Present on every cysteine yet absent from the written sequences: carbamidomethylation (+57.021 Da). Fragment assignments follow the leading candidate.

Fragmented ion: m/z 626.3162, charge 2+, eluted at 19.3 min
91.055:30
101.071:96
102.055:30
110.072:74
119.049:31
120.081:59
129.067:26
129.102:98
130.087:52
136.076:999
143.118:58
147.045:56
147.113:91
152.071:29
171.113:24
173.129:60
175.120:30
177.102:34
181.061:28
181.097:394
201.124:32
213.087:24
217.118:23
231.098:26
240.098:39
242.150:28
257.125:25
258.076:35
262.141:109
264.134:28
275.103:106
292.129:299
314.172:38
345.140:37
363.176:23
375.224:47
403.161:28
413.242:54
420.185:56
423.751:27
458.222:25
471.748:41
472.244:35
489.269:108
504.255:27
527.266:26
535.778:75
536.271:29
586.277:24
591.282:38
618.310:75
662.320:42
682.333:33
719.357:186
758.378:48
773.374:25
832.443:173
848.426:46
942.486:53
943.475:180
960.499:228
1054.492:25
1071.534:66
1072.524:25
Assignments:
147.11 → y1
262.14 → y2
375.22 → y3
489.27 → y4
618.31 → y5
719.36 → y6
832.44 → y7
960.50 → y8
292.13 → b2
420.19 → b3
129.10 → y1-H2O
130.09 → y1-NH3
472.24 → y4-NH3
942.49 → y8-H2O
943.48 → y8-NH3
471.75 → y8-H2O++
1071.53 → y9-NH3
535.78 → y9-H2O++
536.27 → y9-NH3++
275.10 → b2-NH3
403.16 → b3-NH3
264.13 → a2
213.09 → int. TE-H2O
231.10 → int. TE
242.15 → int. QL
257.13 → int. QQ
345.14 → int. TEN
458.22 → int. LTEN
101.07 → imm(Q)
102.06 → imm(E)
136.08 → imm(Y)
Candidate peptides:
  YQQLTENIDK - 99%
Molecular formula: C54H86N14O20 | Calculated mass: 1250.6143 Da | Intensity explained: 69% | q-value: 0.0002 | Order not fixed by the main ion series: Y1-Q2

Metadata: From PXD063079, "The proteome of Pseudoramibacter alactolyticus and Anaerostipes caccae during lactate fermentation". The study covers Anaerostipes caccae and Pseudoramibacter alactolyticus. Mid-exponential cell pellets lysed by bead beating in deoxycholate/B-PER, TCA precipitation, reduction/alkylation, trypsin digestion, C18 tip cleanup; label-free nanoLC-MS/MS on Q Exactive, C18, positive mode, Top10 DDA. The sample: material: cells; time: mid-exponential phase. Protease: trypsin. The fragmentation method was HCD, and the measurements were made on Q Exactive.